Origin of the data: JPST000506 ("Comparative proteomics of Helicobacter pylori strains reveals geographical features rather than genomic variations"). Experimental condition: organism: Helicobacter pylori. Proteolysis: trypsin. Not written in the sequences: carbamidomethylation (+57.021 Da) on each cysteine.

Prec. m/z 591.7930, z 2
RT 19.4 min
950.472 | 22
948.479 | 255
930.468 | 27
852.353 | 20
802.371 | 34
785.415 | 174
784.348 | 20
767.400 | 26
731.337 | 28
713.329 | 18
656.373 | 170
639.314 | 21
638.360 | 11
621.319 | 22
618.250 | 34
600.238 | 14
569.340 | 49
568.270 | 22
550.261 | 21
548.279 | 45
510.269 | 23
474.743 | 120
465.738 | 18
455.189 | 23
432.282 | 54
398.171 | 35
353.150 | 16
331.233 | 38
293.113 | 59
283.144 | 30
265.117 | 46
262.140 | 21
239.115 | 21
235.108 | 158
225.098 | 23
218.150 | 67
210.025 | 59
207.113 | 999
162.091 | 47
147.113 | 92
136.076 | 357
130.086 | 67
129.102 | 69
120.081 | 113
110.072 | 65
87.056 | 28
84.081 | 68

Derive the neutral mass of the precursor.
1181.571 Da, the result of (m/z minus 1.00728) times 2.

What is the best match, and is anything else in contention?
  SFYESHTLAK - secure, 99%

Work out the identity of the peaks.
147.11 → y1
218.15 → y2
331.23 → y3
432.28 → y4
569.34 → y5
656.37 → y6
785.42 → y7
948.48 → y8
474.74 → y8^2+
548.28 → y9^2+
235.11 → b2
398.17 → b3
852.35 → b7
129.10 → y1-H2O
130.09 → y1-NH3
638.36 → y6-H2O
767.40 → y7-H2O
930.47 → y8-H2O
465.74 → y8-H2O^2+
207.11 → a2
225.10 → internal SH
239.12 → internal HT
265.12 → internal YE-CO
293.11 → internal YE
455.19 → internal ESHT
84.08 → Imm-K-NH3
110.07 → Imm-H
120.08 → Imm-F
136.08 → Imm-Y

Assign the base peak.
The peak at m/z 207.113 is a2: the first 2 residues (SF), charge 1+, minus CO.